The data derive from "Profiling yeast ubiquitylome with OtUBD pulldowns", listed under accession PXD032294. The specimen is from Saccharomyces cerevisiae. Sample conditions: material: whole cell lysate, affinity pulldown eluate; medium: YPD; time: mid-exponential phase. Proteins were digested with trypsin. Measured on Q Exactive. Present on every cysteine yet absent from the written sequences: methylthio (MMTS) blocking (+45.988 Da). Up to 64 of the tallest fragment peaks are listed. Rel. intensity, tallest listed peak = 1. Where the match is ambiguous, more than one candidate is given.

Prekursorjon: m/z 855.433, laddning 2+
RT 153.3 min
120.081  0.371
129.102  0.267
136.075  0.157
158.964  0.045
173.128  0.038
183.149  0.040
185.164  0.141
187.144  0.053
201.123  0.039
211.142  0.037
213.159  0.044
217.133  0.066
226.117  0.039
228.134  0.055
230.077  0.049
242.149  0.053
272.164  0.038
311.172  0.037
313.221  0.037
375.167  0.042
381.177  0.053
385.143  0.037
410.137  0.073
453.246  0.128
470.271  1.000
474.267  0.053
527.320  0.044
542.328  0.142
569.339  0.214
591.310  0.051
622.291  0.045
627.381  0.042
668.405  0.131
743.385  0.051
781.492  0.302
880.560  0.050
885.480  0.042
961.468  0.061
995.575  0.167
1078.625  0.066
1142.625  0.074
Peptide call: ADSFFM[+15.9949]DVLVVPPTR - 0.99
Bond coverage: 7 of 14 | Organism: Saccharomyces cerevisiae | Precursor neutral mass: 1708.851 Da | Order taken from the database: A1-F5, P12-R15
What each peak is:
- imm F, 120.081
- int(VL-CO), 185.164
- int(VL), 213.159
- int(FM[+15.9949]D), 410.137
- y4-NH3, 453.246
- y4, 470.271
- y5, 569.339
- y6, 668.405
- y7, 781.492
- y8, 880.560
- y9, 995.575
- y10-CH4SO, 1078.625
- y10, 1142.625